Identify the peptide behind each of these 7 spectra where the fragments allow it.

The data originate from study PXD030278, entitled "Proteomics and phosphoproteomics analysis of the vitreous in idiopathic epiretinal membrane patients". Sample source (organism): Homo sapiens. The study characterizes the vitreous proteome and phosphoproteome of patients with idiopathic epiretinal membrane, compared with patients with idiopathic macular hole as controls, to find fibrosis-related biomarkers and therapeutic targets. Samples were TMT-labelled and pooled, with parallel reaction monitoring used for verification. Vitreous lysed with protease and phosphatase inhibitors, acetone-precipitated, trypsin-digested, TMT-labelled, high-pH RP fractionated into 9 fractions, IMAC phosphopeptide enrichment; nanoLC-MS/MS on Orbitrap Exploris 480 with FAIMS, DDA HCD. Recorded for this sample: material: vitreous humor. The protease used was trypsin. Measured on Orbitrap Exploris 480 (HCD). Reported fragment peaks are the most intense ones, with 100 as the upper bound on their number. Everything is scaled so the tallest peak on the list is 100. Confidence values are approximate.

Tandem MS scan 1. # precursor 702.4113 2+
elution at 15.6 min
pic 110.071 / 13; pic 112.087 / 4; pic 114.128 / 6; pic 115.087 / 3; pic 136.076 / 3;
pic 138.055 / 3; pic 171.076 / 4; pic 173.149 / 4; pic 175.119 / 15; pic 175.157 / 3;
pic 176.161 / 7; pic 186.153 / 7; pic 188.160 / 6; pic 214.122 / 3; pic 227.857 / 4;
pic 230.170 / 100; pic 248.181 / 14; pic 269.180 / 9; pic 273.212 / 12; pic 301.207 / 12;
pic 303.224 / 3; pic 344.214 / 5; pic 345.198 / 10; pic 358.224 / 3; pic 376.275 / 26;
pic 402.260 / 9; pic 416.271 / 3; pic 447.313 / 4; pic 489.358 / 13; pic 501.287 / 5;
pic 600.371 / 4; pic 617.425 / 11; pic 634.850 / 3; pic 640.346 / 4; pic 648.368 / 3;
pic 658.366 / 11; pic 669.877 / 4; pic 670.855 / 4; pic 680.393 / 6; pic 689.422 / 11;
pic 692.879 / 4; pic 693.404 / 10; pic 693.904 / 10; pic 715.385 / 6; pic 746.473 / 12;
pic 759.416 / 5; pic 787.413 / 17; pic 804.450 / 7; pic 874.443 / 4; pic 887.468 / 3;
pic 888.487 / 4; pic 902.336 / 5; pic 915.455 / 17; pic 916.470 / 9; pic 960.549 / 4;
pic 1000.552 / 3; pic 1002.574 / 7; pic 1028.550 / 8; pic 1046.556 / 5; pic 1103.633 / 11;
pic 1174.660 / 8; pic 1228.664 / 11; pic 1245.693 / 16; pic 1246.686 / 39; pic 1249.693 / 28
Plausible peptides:
  (tmt)-AK(succ)EQELK(tmt) - 80%
Peak identities: 376.275 = y1; 489.358 = y2; 746.473 = y4; 1103.633 = y6; 301.207 = b1; 658.366 = b3; 915.455 = b5; 1028.550 = b6; 640.346 = b3-H2O; 273.212 = a1; 887.468 = a5; 1000.552 = a6; 693.404 = precursor-H2O^2; 693.904 = precursor-NH3^2; 230.170 = intact tag

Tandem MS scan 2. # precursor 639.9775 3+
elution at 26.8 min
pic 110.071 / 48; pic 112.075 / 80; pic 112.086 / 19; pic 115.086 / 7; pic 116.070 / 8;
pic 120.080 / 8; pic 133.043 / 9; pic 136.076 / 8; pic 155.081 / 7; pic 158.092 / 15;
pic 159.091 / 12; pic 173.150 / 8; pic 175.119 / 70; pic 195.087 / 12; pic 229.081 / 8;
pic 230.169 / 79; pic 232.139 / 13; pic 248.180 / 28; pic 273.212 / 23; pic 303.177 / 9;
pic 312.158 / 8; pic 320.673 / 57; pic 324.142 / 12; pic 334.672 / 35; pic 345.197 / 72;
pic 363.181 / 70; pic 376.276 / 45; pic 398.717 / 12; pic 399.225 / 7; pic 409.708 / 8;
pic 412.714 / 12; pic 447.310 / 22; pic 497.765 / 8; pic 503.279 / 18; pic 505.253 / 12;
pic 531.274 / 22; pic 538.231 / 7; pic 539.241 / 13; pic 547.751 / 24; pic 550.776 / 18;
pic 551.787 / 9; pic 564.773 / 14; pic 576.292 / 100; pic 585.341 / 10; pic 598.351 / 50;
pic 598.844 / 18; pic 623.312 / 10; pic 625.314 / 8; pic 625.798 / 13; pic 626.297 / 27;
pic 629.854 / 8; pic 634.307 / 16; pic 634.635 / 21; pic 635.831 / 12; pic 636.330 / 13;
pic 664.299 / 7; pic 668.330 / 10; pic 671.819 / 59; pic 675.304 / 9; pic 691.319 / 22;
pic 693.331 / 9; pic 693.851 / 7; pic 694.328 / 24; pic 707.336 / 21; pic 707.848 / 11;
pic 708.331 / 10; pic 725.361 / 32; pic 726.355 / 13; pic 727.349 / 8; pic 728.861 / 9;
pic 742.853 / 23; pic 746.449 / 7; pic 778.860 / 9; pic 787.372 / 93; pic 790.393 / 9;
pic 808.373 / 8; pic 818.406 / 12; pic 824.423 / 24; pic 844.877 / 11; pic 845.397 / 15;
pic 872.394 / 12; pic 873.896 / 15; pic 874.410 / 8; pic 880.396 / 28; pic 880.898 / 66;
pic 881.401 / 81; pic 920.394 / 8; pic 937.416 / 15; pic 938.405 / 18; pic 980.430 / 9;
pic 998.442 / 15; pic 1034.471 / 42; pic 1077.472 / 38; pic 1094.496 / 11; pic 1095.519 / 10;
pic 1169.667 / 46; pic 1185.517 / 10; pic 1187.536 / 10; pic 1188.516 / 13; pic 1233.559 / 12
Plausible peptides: no confident match

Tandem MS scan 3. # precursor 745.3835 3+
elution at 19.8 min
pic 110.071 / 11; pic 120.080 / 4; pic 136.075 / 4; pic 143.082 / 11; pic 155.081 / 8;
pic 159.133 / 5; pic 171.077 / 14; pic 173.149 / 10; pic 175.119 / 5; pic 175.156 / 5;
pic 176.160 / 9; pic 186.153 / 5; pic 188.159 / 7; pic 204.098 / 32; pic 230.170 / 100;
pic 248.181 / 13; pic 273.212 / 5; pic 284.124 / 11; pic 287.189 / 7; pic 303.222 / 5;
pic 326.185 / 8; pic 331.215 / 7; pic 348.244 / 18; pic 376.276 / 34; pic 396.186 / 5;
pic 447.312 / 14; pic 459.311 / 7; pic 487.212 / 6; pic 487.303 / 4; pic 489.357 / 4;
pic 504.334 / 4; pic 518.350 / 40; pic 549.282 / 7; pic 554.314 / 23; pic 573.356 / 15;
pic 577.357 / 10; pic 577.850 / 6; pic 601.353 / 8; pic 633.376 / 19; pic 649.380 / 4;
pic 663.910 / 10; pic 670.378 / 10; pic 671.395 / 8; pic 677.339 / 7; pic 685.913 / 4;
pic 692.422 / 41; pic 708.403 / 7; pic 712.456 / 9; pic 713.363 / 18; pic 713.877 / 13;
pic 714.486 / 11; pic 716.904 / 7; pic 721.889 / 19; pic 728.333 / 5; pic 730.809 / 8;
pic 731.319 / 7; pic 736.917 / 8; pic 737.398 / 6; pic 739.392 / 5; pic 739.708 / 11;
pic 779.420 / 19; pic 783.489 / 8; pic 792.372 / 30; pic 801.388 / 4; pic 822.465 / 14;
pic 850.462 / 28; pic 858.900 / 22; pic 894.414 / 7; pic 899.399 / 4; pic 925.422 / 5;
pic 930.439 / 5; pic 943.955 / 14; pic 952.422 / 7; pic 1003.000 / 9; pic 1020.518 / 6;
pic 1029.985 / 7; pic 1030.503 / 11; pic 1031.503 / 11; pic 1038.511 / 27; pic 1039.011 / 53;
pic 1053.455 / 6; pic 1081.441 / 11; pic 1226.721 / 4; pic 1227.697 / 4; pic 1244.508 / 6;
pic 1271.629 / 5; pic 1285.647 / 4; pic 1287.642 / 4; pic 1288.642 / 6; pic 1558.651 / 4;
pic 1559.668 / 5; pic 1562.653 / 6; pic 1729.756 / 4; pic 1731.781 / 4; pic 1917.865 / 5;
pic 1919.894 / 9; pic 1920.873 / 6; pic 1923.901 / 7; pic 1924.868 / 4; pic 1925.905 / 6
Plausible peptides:
  (tmt)-TW(diox)QDC(cam)EYK(tmt)DAAK(tmt) - 90%
Theoretical neutral mass: 2233.1294 Da | Mass error: -0.3 ppm | From protein: Kininogen-1 (KNG1, P01042) | Residues whose order the peaks leave open: C5-E6
Peak identities: 376.276 = y1; 447.312 = y2; 518.350 = y3; 633.376 = y4; 577.357 = y6^2; 721.889 = y8^2; 331.215 = b1; 549.282 = b2; 677.339 = b3; 792.372 = b4; 1081.441 = b6; 1244.508 = b7; 801.388 = b8^2; 858.900 = b9^2; 894.414 = b10^2; 487.303 = y5-NH3^2; 943.955 = y11-NH3^2; 303.222 = a1; 1053.455 = a6; 739.708 = precursor-NH3^3; 136.075 = immonium Y; 230.170 = intact tag

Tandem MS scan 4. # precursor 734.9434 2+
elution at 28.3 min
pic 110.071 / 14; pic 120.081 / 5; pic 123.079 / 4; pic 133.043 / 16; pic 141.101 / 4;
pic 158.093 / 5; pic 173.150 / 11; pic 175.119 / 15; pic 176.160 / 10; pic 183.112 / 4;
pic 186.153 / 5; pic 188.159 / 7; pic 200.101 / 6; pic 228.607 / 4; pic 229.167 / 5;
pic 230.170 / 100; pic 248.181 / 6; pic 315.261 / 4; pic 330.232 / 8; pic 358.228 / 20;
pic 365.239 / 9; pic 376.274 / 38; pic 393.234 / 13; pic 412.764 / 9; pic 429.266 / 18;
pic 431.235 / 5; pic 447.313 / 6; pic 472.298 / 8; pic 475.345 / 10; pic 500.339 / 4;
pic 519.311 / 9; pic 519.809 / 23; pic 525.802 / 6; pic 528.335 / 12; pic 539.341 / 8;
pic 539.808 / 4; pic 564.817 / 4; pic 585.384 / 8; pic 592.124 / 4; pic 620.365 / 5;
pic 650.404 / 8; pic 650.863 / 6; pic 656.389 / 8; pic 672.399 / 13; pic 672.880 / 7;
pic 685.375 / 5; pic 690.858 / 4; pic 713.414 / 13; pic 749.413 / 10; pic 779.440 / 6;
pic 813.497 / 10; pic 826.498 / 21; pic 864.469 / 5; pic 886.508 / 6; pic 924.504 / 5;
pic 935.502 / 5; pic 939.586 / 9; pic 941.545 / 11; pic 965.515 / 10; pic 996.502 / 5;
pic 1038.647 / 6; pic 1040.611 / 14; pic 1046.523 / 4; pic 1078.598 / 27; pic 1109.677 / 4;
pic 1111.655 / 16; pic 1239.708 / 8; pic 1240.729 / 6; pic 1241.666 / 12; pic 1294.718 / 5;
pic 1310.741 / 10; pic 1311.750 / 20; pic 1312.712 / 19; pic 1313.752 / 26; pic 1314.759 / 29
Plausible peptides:
  (tmt)-QAVQGLLVAQGR - 99%
Theoretical neutral mass: 1467.8725 Da | Mass error: -0.1 ppm | From protein: Angiotensinogen (AGT, P01019) | Specificity: one end was not made by the enzyme | Residues whose order the peaks leave open: Q10-G11
Peak identities: 175.119 = y1; 431.235 = y4; 813.497 = y8; 941.545 = y9; 1040.611 = y10; 1111.655 = y11; 358.228 = b1; 429.266 = b2; 528.335 = b3; 656.389 = b4; 713.414 = b5; 826.498 = b6; 939.586 = b7; 1038.647 = b8; 1109.677 = b9; 158.093 = y1-NH3; 330.232 = a1; 500.339 = a3; 230.170 = intact tag

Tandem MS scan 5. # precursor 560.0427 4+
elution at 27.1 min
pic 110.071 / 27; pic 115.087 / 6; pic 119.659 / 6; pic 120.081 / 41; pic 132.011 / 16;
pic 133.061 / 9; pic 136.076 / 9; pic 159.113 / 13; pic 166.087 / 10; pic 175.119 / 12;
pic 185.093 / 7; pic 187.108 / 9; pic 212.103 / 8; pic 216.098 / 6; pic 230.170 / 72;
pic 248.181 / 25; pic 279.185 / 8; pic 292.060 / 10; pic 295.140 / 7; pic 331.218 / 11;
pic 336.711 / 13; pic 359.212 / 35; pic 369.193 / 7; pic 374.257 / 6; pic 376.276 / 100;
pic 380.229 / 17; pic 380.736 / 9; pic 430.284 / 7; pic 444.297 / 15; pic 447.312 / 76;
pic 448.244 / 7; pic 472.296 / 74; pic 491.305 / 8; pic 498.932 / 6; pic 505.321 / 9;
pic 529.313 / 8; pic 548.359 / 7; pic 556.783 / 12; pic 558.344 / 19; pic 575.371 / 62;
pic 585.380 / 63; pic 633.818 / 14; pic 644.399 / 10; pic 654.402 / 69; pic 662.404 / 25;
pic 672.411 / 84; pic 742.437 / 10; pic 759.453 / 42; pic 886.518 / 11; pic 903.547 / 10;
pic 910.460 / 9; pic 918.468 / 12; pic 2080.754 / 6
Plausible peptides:
  (tmt)-ELLSSWLQ(deam)SDDEPEK(tmt) as its M+2 isotope - 85%
Theoretical neutral mass: 2234.1360 Da | From protein: Inter-alpha-trypsin inhibitor heavy chain H5 (ITIH5, Q86UX2) | Residues whose order the peaks leave open: W6-P13
Peak identities: 376.276 = y1; 505.321 = y2; 359.212 = b1; 472.296 = b2; 585.380 = b3; 672.411 = b4; 759.453 = b5; 654.402 = b4-H2O; 331.218 = a1; 444.297 = a2; 230.170 = intact tag

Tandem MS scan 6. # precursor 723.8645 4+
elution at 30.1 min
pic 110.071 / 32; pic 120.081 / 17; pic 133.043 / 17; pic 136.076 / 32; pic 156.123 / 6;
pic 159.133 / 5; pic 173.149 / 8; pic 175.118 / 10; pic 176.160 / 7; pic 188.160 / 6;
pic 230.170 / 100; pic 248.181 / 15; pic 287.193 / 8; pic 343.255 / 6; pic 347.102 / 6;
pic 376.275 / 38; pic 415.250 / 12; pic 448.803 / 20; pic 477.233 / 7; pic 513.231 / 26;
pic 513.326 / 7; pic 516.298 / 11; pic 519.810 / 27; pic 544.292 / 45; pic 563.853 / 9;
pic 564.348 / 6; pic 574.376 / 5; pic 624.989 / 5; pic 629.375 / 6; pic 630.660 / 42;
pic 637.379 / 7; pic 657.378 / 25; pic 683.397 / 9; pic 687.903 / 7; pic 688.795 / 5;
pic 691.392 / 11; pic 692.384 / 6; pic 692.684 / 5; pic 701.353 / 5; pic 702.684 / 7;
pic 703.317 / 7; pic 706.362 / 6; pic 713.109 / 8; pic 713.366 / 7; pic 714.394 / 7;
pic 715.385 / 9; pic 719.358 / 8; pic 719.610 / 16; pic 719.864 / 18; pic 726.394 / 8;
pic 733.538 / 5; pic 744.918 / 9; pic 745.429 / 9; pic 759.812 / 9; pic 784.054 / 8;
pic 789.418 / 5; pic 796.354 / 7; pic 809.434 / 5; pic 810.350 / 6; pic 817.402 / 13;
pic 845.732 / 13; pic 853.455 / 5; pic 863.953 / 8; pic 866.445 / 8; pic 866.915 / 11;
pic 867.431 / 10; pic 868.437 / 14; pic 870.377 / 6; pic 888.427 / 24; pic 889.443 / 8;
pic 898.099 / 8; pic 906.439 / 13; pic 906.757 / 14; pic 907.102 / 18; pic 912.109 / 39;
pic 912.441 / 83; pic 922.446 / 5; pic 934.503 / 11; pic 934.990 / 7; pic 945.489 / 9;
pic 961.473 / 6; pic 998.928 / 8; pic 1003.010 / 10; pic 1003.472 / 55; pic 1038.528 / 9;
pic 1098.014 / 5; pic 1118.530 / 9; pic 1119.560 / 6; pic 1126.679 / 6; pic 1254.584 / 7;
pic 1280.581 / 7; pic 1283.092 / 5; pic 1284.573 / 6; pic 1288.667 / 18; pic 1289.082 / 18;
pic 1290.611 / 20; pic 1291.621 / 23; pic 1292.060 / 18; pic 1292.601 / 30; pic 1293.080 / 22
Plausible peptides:
  (tmt)-GQELC(cam)ADYSENTFTEYK(tmt)K(tmt) and a sodium ion in place of a proton (+21.982 Da), position not fixed by the fragments - 90%
Peak identities: 376.275 = y1; 733.538 = y2; 448.803 = y3^2; 513.326 = y4^2; 1126.679 = y5; 563.853 = y5^2; 637.379 = y6^2; 687.903 = y7^2; 744.918 = y8^2; 863.953 = y10^2; 945.489 = y11^2; 630.660 = y11^3; 1003.010 = y12^2; 1038.528 = y13^2; 692.684 = y13^3; 1118.530 = y14^2; 287.193 = b1; 415.250 = b2; 544.292 = b3; 657.378 = b4; 817.402 = b5; 1003.472 = b7; 516.298 = a3; 789.418 = a5; 719.358 = precursor-H2O^4; 719.610 = precursor-NH3^4; 347.102 = int(C(cam)AD); 120.081 = immonium F; 133.043 = immonium C(cam); 136.076 = immonium Y; 230.170 = intact tag; 719.864 = precursor-NH3^4 iso1

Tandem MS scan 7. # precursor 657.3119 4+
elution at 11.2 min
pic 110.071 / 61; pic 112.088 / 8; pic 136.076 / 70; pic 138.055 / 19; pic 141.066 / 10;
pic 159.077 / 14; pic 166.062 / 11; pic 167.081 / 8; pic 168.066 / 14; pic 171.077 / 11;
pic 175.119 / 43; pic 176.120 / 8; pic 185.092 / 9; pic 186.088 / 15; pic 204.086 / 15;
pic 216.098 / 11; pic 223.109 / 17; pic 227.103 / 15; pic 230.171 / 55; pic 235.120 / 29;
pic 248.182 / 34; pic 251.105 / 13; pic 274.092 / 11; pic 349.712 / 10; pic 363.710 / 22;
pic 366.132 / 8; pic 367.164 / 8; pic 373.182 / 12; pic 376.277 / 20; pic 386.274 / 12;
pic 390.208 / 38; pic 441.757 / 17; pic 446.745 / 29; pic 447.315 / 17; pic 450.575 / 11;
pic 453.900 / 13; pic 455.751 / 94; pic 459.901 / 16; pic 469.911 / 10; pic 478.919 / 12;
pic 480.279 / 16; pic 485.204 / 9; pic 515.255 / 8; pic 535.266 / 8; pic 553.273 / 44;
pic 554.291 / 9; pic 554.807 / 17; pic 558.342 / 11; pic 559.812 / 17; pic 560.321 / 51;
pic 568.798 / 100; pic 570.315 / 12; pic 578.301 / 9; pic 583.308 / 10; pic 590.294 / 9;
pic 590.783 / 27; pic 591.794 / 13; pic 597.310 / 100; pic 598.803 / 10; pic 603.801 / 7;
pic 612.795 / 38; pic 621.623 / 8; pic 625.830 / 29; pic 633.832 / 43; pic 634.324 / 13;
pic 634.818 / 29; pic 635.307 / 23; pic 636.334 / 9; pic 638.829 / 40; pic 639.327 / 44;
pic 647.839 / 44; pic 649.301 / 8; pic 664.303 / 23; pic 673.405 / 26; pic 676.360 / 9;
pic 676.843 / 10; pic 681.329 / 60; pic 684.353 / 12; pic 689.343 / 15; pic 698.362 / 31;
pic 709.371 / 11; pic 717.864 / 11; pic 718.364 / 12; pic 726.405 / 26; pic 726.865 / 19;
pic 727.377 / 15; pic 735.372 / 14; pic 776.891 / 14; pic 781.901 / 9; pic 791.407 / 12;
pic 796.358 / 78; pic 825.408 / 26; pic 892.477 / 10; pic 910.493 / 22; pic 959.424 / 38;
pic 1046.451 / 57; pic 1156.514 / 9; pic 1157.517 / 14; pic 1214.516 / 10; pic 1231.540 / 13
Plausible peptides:
  (tmt)-RPGGEPSPEGTTGQSYN(deam)QYSQR - 98%
Theoretical neutral mass: 2625.2258 Da | Mass error: -2.8 ppm | From protein: Fibronectin (FN1, P02751) | Residues whose order the peaks leave open: P2-E5, P6-S7, P8-E9, S20-Q21
Peak identities: 175.119 = y1; 390.208 = y3; 553.273 = y4; 681.329 = y5; 796.358 = y6; 959.424 = y7; 1046.451 = y8; 1231.540 = y10; 386.274 = b1; 726.405 = b5; 363.710 = b5^2; 910.493 = b7; 455.751 = b7^2; 568.798 = b9^2; 597.310 = b10^2; 647.839 = b11^2; 698.362 = b12^2; 726.865 = b13^2; 373.182 = y3-NH3; 535.266 = y4-H2O; 664.303 = y5-NH3; 1156.514 = y9-H2O; 1214.516 = y10-NH3; 709.371 = b5-NH3; 892.477 = b7-H2O; 446.745 = b7-H2O^2; 638.829 = b11-H2O^2; 639.327 = b11-NH3^2; 689.343 = b12-H2O^2; 717.864 = b13-H2O^2; 718.364 = b13-NH3^2; 781.901 = b14-H2O^2; 825.408 = b15-H2O^2; 141.066 = int(GT-H2O); 159.077 = int(GT); 167.081 = int(PS-H2O); 185.092 = int(PS); 186.088 = int(GQ); 216.098 = int(QS); 223.109 = int(SY-CO); 227.103 = int(EP); 251.105 = int(SY); 366.132 = int(SYN(deam)); 112.088 = immonium R-NH3; 136.076 = immonium Y; 230.171 = intact tag